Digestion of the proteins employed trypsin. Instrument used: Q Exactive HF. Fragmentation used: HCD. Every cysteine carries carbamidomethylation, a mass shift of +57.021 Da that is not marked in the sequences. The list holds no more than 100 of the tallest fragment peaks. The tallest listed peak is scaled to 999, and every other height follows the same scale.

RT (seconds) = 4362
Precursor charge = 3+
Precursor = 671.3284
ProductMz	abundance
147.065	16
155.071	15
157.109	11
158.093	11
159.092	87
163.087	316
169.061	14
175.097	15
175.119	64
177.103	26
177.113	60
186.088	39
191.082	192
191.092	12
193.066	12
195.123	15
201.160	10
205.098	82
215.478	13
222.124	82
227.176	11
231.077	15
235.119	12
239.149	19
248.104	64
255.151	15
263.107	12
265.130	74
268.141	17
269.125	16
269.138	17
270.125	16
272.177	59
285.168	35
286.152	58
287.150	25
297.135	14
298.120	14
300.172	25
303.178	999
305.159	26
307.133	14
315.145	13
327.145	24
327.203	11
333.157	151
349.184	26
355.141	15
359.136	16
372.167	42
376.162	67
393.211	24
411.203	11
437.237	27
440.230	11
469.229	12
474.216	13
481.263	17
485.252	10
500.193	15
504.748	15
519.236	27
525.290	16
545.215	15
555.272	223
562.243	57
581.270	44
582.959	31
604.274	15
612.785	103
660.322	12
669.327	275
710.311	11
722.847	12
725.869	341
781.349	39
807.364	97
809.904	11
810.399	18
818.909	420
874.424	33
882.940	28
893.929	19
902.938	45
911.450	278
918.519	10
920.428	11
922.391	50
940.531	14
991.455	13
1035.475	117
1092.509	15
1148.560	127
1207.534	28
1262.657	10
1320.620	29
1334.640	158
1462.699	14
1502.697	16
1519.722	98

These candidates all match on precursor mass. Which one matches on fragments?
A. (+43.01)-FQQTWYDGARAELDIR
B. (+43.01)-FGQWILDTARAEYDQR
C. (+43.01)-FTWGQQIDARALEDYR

Candidate B, (+43.01)-FGQWILDTARAEYDQR.

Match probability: 85%
Assignments: y1-H2O (157.11), y1-NH3 (158.09), immonium W (159.09), a1 (163.09), y1 (175.12), internal GQ (186.09), b1 (191.08), internal IL (227.18), b2 (248.10), internal WI-CO (272.18), y2-H2O (285.17), y2-NH3 (286.15), internal QW-CO (287.15), internal WI (300.17), y2 (303.18), internal QW (315.15), b3-NH3 (359.14), internal GQW (372.17), b3 (376.16), y7(2+) (469.23), internal GQWI (485.25), y8(2+) (504.75), b4-NH3 (545.22), y9(2+) (555.27), b4 (562.24), y4 (581.27), y10-NH3(2+) (604.27), y10(2+) (612.79), y11-H2O(2+) (660.32), y11(2+) (669.33), y5 (710.31), y12(2+) (725.87), y6 (781.35), y13-H2O(2+) (809.90), y13-NH3(2+) (810.40), y13(2+) (818.91), y14-NH3(2+) (874.42), y14(2+) (882.94), y15-NH3(2+) (902.94), y15(2+) (911.45), y7-NH3 (920.43), y8-NH3 (991.46), y9-NH3 (1092.51), y10-NH3 (1207.53), y11-NH3 (1320.62)